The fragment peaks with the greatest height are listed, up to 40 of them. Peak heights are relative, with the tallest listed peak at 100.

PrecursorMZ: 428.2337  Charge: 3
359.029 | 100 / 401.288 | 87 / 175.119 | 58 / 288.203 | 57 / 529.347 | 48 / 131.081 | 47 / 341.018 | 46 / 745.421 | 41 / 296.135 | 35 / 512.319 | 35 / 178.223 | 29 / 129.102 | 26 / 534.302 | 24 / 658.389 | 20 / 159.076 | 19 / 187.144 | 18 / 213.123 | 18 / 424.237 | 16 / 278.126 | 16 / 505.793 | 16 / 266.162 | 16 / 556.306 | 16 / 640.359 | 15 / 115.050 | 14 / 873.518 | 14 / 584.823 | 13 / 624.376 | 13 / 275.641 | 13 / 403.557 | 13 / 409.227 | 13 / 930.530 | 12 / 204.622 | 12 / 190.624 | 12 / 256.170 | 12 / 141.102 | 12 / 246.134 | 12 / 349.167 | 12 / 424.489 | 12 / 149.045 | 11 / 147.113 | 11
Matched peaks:
* 175.119 = y1 +R
* 288.203 = y2 +L
* 401.288 = y3 +L
* 529.347 = y4 +Q
* 658.389 = y5 +E
* 745.421 = y6 +S
* 159.076 = b2 +SA
* 296.135 = b3 +H
* 512.319 = y4-NH3
* 278.126 = b3-H2O
* 131.081 = a2
Call: SAHK[+114.0429]SEQLLR
Probability: 99%
PTMs: a diglycine remnant of ubiquitin on K4 | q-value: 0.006 | From protein: E3 ubiquitin-protein ligase RNF213 (RNF213, Q63HN8) | Location: 5083-5092 | Species: Homo sapiens | Observed mass: 1281.679 Da | Termini: one end was not made by the enzyme | Residues whose order the peaks leave open: S1-A2

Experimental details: Organism(s): Homo sapiens. Experimental condition: strain: HEK293T; material: cells; genotype: mysterin RZ finger mutant (H4509A) overexpression; extract: K-ε-GG ubiquitin remnant peptide enrichment. Enzyme: trypsin. Mass spectrometer: Orbitrap Fusion Lumos. Fragmentation method: HCD.